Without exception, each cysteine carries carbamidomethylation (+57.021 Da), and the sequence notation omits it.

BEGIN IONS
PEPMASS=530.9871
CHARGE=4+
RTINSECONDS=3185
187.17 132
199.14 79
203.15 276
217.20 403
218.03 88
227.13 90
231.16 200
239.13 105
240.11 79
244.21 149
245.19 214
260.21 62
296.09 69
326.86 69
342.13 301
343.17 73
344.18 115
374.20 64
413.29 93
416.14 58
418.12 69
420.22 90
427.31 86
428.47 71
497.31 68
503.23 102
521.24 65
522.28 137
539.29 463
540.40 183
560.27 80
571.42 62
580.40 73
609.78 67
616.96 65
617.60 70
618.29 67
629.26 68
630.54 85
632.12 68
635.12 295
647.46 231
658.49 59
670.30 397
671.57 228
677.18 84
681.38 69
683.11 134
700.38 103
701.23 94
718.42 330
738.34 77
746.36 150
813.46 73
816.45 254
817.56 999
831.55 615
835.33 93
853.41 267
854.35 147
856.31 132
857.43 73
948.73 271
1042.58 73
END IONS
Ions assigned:
y2-17	227.13
y2	244.21
b9^2+	427.31
y5-18	521.24
y5	539.29
y11^2+	635.12
y6	670.30
b9-18	835.33
b9	853.41
b9 13C	854.35
y7	856.31
y7 13C	857.43
y9	1042.58
Best candidate: DGGGAHTWAPEDAWMGTHPK
Chance of being right: 90%
Modified residues: none
Formula: C93H129N27O29S
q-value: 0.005
Protein match: tRNA-splicing endonuclease subunit Sen15 (Tsen15, Q8R3W5)
Position in protein: 23-42

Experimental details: Source species: Mus musculus. The study asks which proteins the TP53 target E3 ubiquitin ligase RNF144B controls during suppression of transformation. Oncogene-expressing (E1A and HRas G12V) mouse embryonic fibroblasts carrying a control shRNA against Renilla luciferase or an shRNA against Rnf144b were compared by label-free steady-state proteomics in three biological replicates each. Recorded for this sample: material: oncogene-expressing (E1A, HRas G12V) mouse embryonic fibroblasts; genotype: Rnf144b knockdown (shRNA); medium: DMEM with 10% FBS. The digest was prepared with trypsin. Instrument and fragmentation method: Orbitrap Eclipse, HCD. Fragment masses are of low resolution, good to about 0.5 m/z.